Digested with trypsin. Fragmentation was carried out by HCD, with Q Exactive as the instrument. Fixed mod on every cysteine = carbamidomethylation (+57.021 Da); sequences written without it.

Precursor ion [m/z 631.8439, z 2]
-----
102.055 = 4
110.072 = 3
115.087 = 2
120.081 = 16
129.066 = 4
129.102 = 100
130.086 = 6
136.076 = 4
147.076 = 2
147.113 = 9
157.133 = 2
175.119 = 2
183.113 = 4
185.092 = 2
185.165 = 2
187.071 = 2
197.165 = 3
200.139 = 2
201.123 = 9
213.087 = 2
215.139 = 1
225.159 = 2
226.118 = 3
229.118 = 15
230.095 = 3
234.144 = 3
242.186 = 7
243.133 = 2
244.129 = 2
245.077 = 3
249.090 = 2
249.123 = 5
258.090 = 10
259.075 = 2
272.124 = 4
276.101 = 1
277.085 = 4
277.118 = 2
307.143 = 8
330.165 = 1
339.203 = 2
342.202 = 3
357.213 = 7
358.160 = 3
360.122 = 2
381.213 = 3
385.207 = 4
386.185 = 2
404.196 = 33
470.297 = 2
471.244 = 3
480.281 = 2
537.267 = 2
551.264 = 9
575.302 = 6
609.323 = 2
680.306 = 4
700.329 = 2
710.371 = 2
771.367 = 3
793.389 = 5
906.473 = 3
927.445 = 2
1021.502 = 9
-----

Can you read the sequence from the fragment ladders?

The precursor at m/z 631.8439, charge 2+, has a neutral mass of 1261.673 Da.

Starting from water plus a proton (19.018), the y series reads from the C-terminus:
y1 147.113: +128.095 = K
y2 307.143: +160.030 = C(+57.02)
y3 404.196: +97.053 = P
y4 551.264: +147.068 = F
y5 680.306: +129.042 = E
y6 793.389: +113.083 = L/I
y7 906.473: +113.084 = L/I
y8 1021.502: +115.029 = D
MH+ minus the last y ion: 241.18 = possibly K + L/I (order not shown)

b series, N-terminal residue first, counted from a proton (1.007):
b2 242.186: +241.179 = possibly K + L/I (order not shown)
b3 357.213: +115.027 = D
b4 470.297: +113.084 = L/I

These singly charged ions give only part of the sequence: [241.179 Da]DLLEFPCK. L is written for L/I.

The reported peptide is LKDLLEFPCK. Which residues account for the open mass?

241.179 Da is LK, whose residues add up to 241.179.
Total: 1261.674 Da calculated, 1261.673 Da from the precursor.

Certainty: 99%
Peak assignments: 129.102: y1-H2O, 404.196: y3, 120.081: imm(F), 551.264: y4, 147.113: y1, 1021.502: y8, 307.143: y2, 357.213: b3, 242.186: b2, 130.086: y1-NH3, 575.302: y9++, 793.389: y6, 680.306: y5, 102.055: imm(E), 342.202: int(DLL), 906.473: y7, 471.244: int(DLLE), 470.297: b4, 386.185: y3-H2O, 225.159: b2-NH3, 339.203: b3-H2O